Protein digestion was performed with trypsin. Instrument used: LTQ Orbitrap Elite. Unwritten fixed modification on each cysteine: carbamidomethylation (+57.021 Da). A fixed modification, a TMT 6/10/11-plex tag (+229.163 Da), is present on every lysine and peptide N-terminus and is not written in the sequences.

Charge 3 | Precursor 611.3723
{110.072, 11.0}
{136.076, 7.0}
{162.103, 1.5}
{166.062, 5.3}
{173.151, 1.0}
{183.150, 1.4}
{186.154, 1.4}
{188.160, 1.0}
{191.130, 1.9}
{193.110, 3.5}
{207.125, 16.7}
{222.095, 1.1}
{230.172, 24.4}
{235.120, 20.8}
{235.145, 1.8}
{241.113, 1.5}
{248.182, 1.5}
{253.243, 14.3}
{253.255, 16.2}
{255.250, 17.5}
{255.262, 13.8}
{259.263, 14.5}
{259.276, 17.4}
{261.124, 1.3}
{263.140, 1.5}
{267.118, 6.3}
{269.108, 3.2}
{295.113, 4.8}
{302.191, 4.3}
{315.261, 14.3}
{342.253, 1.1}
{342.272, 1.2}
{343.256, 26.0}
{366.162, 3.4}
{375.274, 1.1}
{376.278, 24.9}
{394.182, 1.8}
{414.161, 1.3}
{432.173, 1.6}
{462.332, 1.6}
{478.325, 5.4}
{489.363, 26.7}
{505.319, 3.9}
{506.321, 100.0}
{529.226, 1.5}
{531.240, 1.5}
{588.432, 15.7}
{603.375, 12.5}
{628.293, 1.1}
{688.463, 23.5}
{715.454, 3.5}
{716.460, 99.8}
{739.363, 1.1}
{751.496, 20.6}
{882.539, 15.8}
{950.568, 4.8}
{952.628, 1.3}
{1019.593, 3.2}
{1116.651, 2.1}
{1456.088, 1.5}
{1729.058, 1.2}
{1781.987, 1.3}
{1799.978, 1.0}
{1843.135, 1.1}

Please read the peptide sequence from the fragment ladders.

Precursor at m/z 611.3723 and 3+, hence neutral mass 1831.095 Da.

The y ions, taken from the C-terminus, build up from water plus a proton (19.018):
y1 376.278: +357.260 = K(+229.16)
y2 489.363: +113.085 = L/I
y3 588.432: +99.069 = V
y4 751.496: +163.064 = Y
y5 882.539: +131.043 = M
y6 1019.593: +137.054 = H
y7 1116.651: +97.058 = P
From the last y ion to the whole peptide (MH+): 715.45 = a gap that may be E + K(+229.16), after taking off the terminal +229.16 (this step gives no order)

Reading from the N-terminal end, the b series starts at a proton (1.007):
b1 343.256: +342.249 = L/I with the terminal +229.16
b2 506.321: +163.065 = Y
b3 603.375: +97.054 = P
b4 716.460: +113.085 = L/I
b6 950.568: +234.108 = a gap that may be A + Y, or F + S, or H + P (this step gives no order)

Sequence matched: IYPLPHMYVIK (theoretical mass 1831.084 Da). The steps do not tell L from I, so the letters chosen there are not shown by the ladders.

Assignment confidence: 99%
Fragment ions:
ion	m/z
b2	506.321
b4	716.460
y2	489.363
b1	343.256
y1	376.278
cleaved tag	230.172
a4	688.463
internal PH	235.120
y4	751.496
internal PH-CO	207.125
y5	882.539
y3	588.432
a1	315.261
b3	603.375
imm H	110.072
imm Y	136.076
internal MY-CO	267.118
a2	478.325
internal MY	295.113
b6	950.568
internal PHM	366.162
y6	1019.593
internal HM	269.108
y7	1116.651
internal MYV	394.182
internal YV-CO	235.145
internal HMY	432.173
internal YV	263.140
internal HM-CO	241.113
internal PHMY	529.226
internal HMYV	531.240
internal YP	261.124
internal PLPHMY	739.363
internal PHMYV	628.293